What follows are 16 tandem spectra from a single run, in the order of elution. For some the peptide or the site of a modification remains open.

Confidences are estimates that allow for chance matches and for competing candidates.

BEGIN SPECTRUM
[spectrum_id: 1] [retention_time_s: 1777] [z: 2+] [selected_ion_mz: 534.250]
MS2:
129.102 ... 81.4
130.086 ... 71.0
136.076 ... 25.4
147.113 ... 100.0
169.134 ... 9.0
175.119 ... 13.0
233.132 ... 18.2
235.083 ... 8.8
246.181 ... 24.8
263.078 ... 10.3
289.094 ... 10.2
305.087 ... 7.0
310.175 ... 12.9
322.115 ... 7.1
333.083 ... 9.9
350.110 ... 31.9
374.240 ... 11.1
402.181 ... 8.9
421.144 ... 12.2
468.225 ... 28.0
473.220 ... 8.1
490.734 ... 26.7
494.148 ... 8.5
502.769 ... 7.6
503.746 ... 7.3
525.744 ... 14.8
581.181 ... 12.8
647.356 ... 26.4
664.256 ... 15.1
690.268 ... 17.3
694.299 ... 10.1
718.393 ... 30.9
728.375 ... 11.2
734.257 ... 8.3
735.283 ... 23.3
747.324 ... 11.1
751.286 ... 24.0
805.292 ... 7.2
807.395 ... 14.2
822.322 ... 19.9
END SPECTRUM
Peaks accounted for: 147.113 -> y1 +K, 246.181 -> y2 +V, 374.240 -> y4 +GA, 647.356 -> y6 +C(+57.02)L, 718.393 -> y7 +A, 350.110 -> b3 +N(-17.03)DH, 421.144 -> b4 +A, 581.181 -> b5 +C(+57.02), 751.286 -> b7 +LG, 822.322 -> b8 +A, 129.102 -> y1-H2O, 130.086 -> y1-NH3, 333.083 -> b3-NH3, 734.257 -> b7-NH3, 805.292 -> b8-NH3, 322.115 -> a3, 402.181 -> int AC(+57.02)LG
First choice: N(-17.03)DHAC(+57.02)LGAVK
Match confidence: moderate, 70%
Runners-up: nothing close

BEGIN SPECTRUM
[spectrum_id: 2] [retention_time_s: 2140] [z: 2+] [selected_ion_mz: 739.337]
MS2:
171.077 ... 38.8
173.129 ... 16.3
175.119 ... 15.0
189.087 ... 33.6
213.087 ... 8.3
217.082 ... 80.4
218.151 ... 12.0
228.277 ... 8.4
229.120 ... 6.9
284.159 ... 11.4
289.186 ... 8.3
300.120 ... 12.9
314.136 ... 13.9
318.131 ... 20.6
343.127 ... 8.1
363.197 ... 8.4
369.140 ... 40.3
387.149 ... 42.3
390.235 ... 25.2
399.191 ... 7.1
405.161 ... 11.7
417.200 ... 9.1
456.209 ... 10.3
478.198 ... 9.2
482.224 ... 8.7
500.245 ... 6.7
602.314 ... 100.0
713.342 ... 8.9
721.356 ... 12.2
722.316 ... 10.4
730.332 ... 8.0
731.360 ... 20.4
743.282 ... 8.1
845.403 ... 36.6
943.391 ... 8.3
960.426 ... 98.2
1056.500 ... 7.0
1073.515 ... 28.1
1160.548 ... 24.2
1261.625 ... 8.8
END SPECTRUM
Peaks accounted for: 218.151 -> y2 +AK, 289.186 -> y3 +A, 390.235 -> y4 +T, 602.314 -> y6 +PD, 731.360 -> y7 +E, 845.403 -> y8 +N, 960.426 -> y9 +N(+0.98), 1073.515 -> y10 +I, 1160.548 -> y11 +S, 217.082 -> b2 +TD, 318.131 -> b3 +T, 405.161 -> b4 +S, 713.342 -> y7-H2O, 300.120 -> b3-H2O, 387.149 -> b4-H2O, 189.087 -> a2, 730.332 -> p-H2O^2, 213.087 -> int PD, 229.120 -> int IN(+0.98), 314.136 -> int PDT, 417.200 -> int DTSI, 456.209 -> int PDTAA
First choice: TDTSIN(+0.98)NEPDTAAK
Match confidence: strong, 95%
Runners-up: nothing close
Modified residues: deamidation on N6 | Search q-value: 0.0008 | Protein: Uncharacterized protein (101744109, A0A8R1WIC9) | Protein positions: 168-181 | Species: Bombyx mori

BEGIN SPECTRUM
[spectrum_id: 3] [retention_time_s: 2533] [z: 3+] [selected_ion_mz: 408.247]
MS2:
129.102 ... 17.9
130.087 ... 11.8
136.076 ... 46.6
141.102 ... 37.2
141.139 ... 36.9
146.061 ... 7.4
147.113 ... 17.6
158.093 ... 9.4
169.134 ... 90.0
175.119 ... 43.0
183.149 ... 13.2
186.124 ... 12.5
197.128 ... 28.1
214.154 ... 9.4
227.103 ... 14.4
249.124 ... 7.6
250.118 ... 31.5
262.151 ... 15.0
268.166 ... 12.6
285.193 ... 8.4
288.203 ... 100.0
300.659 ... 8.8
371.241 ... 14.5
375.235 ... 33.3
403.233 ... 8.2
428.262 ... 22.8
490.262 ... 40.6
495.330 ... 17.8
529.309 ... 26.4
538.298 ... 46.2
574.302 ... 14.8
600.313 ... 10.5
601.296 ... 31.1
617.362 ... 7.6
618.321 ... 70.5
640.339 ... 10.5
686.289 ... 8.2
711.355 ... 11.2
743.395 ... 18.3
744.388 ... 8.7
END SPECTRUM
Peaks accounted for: 175.119 -> y1 +R, 371.241 -> y3 +PV, 186.124 -> y3^2, 428.262 -> y4 +G, 529.309 -> y5 +T, 285.193 -> b2 +K(+57.02)V, 495.330 -> b4 +PI, 158.093 -> y1-NH3, 640.339 -> y6-NH3, 268.166 -> b2-NH3
First choice: K(+57.02)VPIAQTGPVR
Match confidence: moderate, 65%
Runners-up: (+57.02)-KVPIAQTGPVR, very weak, 10%
The site of the modification is ambiguous.

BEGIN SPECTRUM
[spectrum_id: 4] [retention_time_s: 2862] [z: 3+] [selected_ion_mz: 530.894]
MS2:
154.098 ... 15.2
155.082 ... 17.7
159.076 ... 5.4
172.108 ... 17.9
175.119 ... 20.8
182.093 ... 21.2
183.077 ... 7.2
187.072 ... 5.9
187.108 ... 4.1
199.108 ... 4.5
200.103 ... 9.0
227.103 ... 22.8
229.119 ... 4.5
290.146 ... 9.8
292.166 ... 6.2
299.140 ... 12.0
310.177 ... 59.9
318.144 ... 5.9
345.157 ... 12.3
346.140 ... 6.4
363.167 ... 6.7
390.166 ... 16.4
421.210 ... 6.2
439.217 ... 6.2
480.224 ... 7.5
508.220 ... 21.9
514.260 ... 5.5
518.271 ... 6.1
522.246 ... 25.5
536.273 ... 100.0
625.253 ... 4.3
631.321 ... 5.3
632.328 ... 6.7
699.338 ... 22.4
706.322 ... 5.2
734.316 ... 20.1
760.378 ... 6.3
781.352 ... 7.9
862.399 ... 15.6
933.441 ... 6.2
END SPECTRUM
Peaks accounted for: 175.119 -> y1 +R, 290.146 -> y2 +D, 625.253 -> y5 +YGD, 781.352 -> y7 +GV, 229.119 -> b2 +ID, 706.322 -> y6-H2O, 508.220 -> y9-H2O^2, 310.177 -> b3-H2O
First choice: IDVDN(+0.98)DHGVYGDDR
Match confidence: moderate, 65%
Runners-up: nothing close

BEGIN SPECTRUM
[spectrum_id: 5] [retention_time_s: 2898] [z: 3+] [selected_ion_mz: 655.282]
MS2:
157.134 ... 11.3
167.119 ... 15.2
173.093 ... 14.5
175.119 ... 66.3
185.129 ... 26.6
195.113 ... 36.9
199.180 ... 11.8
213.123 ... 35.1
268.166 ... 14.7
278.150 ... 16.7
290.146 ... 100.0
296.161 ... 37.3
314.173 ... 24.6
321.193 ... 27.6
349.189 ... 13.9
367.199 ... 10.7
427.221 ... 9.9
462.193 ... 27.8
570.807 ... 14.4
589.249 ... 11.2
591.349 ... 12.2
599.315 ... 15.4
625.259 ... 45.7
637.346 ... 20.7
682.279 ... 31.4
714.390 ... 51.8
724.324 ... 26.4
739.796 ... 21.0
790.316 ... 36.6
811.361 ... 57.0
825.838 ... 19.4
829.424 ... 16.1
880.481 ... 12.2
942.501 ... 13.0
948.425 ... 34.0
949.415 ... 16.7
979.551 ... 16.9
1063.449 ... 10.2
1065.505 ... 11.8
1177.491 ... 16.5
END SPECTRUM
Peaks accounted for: 175.119 -> y1 +R, 290.146 -> y2 +D, 462.193 -> y4 +GD, 625.259 -> y5 +Y, 724.324 -> y6 +V, 811.361 -> y7 +S, 948.425 -> y8 +H, 1063.449 -> y9 +D, 1177.491 -> y10 +N, 589.249 -> y10^2, 682.279 -> y12^2 +GE, 739.796 -> y13^2 +D, 790.316 -> y14^2 +T, 825.838 -> y15^2 +A, 213.123 -> b2 +(+42.01)-LG, 314.173 -> b3 +T, 195.113 -> b2-H2O, 296.161 -> b3-H2O, 367.199 -> b4-H2O, 185.129 -> a2, 173.093 -> int TA
First choice: (+42.01)-LGTATDGENDHSVYGDDR
Match confidence: strong, 90%
Runners-up: nothing close
Modified residues: acetylation on the N-terminus | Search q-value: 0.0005 | Protein: 30K protein 8 (100146102, H9J4M4) | Protein positions: 177-194 | Species: Bombyx mori

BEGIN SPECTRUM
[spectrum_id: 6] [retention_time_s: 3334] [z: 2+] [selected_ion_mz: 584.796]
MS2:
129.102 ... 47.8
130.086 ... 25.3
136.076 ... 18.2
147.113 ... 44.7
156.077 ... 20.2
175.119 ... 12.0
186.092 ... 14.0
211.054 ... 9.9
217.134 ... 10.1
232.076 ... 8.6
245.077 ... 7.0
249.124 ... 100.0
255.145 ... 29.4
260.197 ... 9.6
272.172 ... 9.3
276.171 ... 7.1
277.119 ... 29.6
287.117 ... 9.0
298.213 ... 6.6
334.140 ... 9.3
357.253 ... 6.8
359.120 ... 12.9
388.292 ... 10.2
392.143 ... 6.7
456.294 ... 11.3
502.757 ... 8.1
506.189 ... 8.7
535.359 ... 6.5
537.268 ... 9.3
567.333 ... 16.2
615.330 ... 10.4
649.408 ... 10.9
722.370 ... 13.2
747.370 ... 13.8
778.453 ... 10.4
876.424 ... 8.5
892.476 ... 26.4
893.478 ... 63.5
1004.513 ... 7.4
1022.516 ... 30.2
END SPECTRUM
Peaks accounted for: 147.113 -> y1 +K, 722.370 -> y5, 892.476 -> y7 +GL, 277.119 -> b2 +FE, 334.140 -> b3 +G, 129.102 -> y1-H2O, 130.086 -> y1-NH3, 249.124 -> a2
First choice: FEGLC(+57.02)K(+57.02)VMK
Match confidence: weak, 55%
Runners-up: FEGLC(+57.02)KVM(+57.02)K, very weak, 10%
The site of the modification is ambiguous.

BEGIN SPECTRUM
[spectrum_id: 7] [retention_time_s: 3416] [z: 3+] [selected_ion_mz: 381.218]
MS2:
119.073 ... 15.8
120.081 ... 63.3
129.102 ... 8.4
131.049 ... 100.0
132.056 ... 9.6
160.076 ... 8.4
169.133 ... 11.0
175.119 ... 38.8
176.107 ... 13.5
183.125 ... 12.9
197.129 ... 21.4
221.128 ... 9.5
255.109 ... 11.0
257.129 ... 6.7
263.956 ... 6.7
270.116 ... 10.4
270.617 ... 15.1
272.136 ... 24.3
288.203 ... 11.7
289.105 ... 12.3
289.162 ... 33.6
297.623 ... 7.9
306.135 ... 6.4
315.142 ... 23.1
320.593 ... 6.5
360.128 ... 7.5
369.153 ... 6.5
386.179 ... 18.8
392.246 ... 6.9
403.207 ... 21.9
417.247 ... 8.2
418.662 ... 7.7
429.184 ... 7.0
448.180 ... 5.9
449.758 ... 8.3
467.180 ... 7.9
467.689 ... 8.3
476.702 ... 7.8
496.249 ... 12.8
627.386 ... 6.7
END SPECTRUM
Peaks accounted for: 175.119 -> y1 +R, 288.203 -> y2 +I, 417.247 -> y3 +E, 627.386 -> y5 +PL, 392.246 -> y6^2 +R, 449.758 -> y7^2 +D, 496.249 -> b4-H2O
First choice: ELDRPLEIR as its M+1 isotope
Match confidence: strong, 90%
Runners-up: nothing close
Modified residues: none | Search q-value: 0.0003 | Protein: Heat shock protein 75 kDa, mitochondrial (101737543, H9U397) | Protein positions: 127-135 | Species: Bombyx mori

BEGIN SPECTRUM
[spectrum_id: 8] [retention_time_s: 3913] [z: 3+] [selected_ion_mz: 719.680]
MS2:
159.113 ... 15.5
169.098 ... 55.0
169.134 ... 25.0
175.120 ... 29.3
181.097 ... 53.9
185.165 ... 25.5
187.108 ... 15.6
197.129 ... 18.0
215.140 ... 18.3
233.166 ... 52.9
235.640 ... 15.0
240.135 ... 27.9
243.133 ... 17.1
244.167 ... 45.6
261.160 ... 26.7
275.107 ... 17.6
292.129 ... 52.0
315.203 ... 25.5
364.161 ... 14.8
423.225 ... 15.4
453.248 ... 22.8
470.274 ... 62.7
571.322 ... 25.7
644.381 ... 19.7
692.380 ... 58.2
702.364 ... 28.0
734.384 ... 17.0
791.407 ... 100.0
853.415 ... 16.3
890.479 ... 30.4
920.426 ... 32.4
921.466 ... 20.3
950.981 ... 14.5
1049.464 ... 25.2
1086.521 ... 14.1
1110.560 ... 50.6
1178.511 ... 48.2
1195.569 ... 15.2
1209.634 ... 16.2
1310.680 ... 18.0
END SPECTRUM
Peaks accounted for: 175.120 -> y1 +R, 470.274 -> y4 +PPT, 235.640 -> y4^2, 571.322 -> y5 +T, 734.384 -> y6 +Y, 791.407 -> y7 +G, 890.479 -> y8 +V, 1110.560 -> y10 +GY, 1209.634 -> y11 +V, 1310.680 -> y12 +T, 292.129 -> b2 +YQ, 453.248 -> y4-NH3, 275.107 -> b2-NH3
First choice: YQQMSAHTVGYVGYTPPTR as its M+1 isotope
Match confidence: very strong, 99%
Runners-up: nothing close
Modified residues: none | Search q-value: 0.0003

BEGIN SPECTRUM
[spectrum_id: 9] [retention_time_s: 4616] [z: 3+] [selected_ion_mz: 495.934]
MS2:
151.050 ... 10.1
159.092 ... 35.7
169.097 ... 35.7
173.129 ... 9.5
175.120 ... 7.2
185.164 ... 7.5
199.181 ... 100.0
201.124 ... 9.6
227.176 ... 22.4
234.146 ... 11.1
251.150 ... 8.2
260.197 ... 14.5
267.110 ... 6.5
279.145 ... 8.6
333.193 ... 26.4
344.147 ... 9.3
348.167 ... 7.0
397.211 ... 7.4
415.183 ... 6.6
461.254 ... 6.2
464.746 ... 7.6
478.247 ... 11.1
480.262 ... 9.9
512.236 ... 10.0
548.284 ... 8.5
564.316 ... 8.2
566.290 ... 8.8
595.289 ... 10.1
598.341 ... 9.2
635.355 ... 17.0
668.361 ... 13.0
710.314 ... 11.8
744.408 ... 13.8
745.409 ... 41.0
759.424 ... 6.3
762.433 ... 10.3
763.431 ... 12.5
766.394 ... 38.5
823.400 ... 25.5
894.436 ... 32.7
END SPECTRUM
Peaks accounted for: 260.197 -> y2 +LK, 759.424 -> y7
First choice: TKDMIHEALGELK as its M+1 isotope
Match confidence: weak, 40%
Runners-up: nothing close

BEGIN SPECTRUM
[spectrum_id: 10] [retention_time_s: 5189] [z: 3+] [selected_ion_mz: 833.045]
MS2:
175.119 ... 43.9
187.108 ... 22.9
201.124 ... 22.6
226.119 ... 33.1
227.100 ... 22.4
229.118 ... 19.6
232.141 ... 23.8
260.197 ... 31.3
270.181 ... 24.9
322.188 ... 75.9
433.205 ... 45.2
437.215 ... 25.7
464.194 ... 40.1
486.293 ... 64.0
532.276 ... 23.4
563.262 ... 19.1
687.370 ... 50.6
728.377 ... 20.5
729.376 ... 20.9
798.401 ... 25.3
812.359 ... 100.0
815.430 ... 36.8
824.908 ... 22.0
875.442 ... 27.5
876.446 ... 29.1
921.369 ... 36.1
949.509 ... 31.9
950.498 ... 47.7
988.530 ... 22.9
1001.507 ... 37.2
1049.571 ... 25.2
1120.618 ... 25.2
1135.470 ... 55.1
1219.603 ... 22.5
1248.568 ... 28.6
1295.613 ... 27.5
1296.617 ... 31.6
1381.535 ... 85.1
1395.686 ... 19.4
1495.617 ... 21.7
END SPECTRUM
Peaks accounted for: 260.197 -> y2 +LK, 486.293 -> y4 +PE, 687.370 -> y6 +SN, 815.430 -> y7 +Q, 1001.507 -> y8 +W, 464.194 -> b3 +YYH, 563.262 -> b4 +V, 921.369 -> b8, 1135.470 -> b10 +VD, 1495.617 -> b13 +LSC(+57.02), 798.401 -> y7-NH3, 1248.568 -> p^2
First choice: YYHVGGDEVDLSC(+57.02)WQSNPELK as its M+1 isotope
Match confidence: very strong, 99%
Runners-up: nothing close
Modified residues: carbamidomethylation on C13 | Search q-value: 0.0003 | Protein: Beta-hexosaminidase (A0A8R2AJL6) | Protein positions: 349-369 | Species: Bombyx mori

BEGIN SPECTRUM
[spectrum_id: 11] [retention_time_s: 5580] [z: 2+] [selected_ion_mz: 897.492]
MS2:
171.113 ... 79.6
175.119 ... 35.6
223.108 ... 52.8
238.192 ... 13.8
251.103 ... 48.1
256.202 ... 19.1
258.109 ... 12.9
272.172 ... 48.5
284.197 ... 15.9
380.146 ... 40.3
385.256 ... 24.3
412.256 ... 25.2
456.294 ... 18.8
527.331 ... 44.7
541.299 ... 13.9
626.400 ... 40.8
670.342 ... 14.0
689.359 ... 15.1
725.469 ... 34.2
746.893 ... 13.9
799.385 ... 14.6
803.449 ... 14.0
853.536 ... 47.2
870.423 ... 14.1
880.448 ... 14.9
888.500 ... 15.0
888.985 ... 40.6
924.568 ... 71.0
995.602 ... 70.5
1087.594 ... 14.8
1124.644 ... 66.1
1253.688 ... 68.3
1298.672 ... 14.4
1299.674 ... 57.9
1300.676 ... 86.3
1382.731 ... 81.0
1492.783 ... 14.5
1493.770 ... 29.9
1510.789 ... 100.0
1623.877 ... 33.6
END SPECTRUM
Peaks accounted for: 175.119 -> y1 +R, 272.172 -> y2 +P, 385.256 -> y3 +L, 456.294 -> y4 +A, 527.331 -> y5 +A, 626.400 -> y6 +V, 725.469 -> y7 +V, 924.568 -> y9 +AQ, 995.602 -> y10 +A, 1124.644 -> y11 +E, 1253.688 -> y12 +E, 1382.731 -> y13 +E, 1510.789 -> y14 +Q, 1623.877 -> y15 +I, 171.113 -> b1 +(+42.01)-K, 284.197 -> b2 +I, 412.256 -> b3 +Q, 541.299 -> b4 +E, 670.342 -> b5 +E, 799.385 -> b6 +E, 870.423 -> b7 +A, 1492.783 -> y14-H2O, 1493.770 -> y14-NH3, 746.893 -> y14-H2O^2, 256.202 -> a2, 888.985 -> p-NH3^2, 258.109 -> int QE
First choice: (+42.01)-KIQEEEAAQVVAALPR
Match confidence: strong, 90%
Runners-up: nothing close
Modified residues: acetylation on the N-terminus | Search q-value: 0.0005 | Protein: Vitellogenin (A0A8R2M827) | Protein positions: 525-540 | Species: Bombyx mori

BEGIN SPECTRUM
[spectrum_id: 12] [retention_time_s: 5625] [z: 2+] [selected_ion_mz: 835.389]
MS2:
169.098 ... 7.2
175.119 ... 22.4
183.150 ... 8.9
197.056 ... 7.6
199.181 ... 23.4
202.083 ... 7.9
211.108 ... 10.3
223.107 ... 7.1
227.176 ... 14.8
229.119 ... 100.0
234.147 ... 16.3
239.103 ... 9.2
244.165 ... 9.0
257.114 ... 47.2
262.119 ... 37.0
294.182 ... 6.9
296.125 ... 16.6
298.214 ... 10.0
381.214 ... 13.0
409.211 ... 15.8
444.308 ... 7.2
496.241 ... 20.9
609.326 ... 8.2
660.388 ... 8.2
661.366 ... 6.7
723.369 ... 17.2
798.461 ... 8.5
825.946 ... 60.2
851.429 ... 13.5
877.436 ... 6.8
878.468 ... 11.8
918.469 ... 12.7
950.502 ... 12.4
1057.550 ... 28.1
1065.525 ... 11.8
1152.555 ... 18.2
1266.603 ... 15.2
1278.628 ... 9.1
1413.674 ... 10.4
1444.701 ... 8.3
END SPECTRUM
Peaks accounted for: 234.147 -> y2 +SK, 381.214 -> y3 +F, 496.241 -> y4 +D, 609.326 -> y5 +I, 723.369 -> y6 +N, 851.429 -> y7 +Q, 950.502 -> y8 +V, 1065.525 -> y9 +D, 1152.555 -> y10 +S, 1266.603 -> y11 +N, 1413.674 -> y12 +F, 257.114 -> b2 +(+42.01)-DV, 239.103 -> b2-H2O, 229.119 -> a2, 202.083 -> int NS, 262.119 -> int FN
First choice: (+42.01)-DVFNSDVQNIDFSK
Match confidence: moderate, 80%
Runners-up: nothing close

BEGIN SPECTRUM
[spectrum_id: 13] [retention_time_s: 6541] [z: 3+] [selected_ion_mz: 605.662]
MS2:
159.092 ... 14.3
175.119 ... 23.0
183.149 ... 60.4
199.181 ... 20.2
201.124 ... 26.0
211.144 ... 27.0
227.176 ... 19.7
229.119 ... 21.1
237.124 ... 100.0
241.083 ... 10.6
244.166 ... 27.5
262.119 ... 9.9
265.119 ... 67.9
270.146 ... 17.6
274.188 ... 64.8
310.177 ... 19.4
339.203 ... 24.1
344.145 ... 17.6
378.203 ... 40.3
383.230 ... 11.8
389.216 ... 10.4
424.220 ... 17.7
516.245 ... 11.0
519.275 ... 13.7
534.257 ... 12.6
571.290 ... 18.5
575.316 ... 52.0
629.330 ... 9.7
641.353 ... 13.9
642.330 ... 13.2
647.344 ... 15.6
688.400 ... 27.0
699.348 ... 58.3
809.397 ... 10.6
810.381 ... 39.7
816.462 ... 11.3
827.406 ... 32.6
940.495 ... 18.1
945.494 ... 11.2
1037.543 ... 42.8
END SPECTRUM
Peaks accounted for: 175.119 -> y1 +R, 274.188 -> y2 +V, 389.216 -> y3 +D, 575.316 -> y5 +SV, 688.400 -> y6 +I, 816.462 -> y7 +Q, 945.494 -> y8 +E, 229.119 -> b2 +VE, 344.145 -> b3 +D, 641.353 -> b6 +LLA, 201.124 -> a2
First choice: VEDLLAVEEQISVDVR as its M+1 isotope
Match confidence: strong, 90%
Runners-up: nothing close
Modified residues: none | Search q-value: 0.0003

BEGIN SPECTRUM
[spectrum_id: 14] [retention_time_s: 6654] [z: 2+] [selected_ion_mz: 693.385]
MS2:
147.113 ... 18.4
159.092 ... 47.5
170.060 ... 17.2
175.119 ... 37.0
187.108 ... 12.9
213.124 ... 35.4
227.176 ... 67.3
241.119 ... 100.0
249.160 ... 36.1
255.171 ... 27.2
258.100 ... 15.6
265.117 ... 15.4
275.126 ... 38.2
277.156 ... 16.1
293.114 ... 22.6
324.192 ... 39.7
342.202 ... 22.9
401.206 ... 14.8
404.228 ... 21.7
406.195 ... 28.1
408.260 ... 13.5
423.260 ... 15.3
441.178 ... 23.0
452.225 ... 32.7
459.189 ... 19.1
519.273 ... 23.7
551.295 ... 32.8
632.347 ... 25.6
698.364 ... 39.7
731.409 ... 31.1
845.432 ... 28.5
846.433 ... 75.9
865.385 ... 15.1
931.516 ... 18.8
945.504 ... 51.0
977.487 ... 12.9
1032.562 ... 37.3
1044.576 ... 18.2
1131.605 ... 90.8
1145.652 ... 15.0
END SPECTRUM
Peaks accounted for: 147.113 -> y1 +K, 406.195 -> y4 +SGD, 519.273 -> y5 +L, 931.516 -> y9, 1032.562 -> y10 +T, 1145.652 -> y11 +I, 241.119 -> b2 +(+26.02)-VD, 213.124 -> a2, 342.202 -> int DII, 401.206 -> int DITA
First choice: (+26.02)-VDITADIILSGDK
Match confidence: moderate, 80%
Runners-up: nothing close

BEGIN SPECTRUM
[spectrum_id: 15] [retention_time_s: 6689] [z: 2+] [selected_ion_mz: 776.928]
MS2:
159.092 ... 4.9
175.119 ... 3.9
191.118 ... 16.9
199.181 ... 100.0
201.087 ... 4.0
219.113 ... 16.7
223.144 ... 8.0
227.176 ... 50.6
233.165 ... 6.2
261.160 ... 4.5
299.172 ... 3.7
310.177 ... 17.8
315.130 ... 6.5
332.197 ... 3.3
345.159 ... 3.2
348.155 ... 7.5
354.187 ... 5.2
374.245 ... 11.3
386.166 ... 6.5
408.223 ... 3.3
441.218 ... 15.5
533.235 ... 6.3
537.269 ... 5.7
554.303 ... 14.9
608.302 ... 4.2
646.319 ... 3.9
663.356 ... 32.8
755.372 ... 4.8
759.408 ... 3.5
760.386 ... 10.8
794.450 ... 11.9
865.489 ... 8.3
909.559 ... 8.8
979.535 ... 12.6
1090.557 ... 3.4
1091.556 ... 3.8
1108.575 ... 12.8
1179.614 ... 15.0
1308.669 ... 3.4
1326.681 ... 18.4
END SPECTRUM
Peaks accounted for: -
First choice: unassigned

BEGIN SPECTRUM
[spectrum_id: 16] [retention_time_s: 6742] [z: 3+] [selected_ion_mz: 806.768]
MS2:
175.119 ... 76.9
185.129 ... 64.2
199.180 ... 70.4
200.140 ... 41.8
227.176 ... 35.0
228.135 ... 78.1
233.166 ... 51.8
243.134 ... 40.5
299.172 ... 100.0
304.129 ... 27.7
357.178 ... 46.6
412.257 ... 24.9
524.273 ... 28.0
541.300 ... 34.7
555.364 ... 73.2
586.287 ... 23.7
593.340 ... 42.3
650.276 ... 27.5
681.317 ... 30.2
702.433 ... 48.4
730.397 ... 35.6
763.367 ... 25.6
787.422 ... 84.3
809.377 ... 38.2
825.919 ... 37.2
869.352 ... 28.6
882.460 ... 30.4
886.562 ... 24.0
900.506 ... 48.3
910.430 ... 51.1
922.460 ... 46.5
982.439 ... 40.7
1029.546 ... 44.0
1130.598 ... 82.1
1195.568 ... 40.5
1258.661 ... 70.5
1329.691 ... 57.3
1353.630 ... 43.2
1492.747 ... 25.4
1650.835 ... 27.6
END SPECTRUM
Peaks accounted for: 175.119 -> y1 +R, 593.340 -> y5, 730.397 -> y6 +H, 787.422 -> y7 +G, 900.506 -> y8 +L, 1029.546 -> y9 +E, 1130.598 -> y10 +T, 1258.661 -> y11 +Q, 1329.691 -> y12 +A, 1492.747 -> y13 +Y, 1650.835 -> y15 +GT, 825.919 -> y15^2, 882.460 -> y16^2 +I, 185.129 -> b2 +AL, 299.172 -> b3 +N, 412.257 -> b4 +L, 541.300 -> b5 +E, 524.273 -> b5-NH3, 199.180 -> int II-CO, 200.140 -> int LN-CO, 227.176 -> int II, 228.135 -> int LN, 243.134 -> int LE, 357.178 -> int NLE
First choice: ALNLEIIGTYAQTELGHGTFLR as its M+1 isotope
Match confidence: very strong, 99%
Runners-up: nothing close
Modified residues: none | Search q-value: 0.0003 | Protein: Acyl-coenzyme A oxidase (101744530, A0A8R2AS21) | Protein positions: 139-160 | Species: Bombyx mori

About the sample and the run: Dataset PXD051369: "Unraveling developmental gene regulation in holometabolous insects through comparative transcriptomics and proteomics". Species sampled: Bombyx mori. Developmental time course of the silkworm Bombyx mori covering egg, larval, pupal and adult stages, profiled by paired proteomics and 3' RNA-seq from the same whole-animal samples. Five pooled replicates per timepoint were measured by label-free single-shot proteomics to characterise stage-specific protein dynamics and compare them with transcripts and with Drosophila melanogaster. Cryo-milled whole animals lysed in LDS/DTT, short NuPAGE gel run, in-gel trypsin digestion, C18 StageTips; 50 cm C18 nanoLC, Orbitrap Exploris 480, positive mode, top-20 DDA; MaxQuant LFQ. The sample: material: whole animal; time: egg, freshly laid (white); stage: egg. Peptides were generated by digestion with trypsin. Spectra were acquired by HCD fragmentation; the instrument was Orbitrap Exploris 480.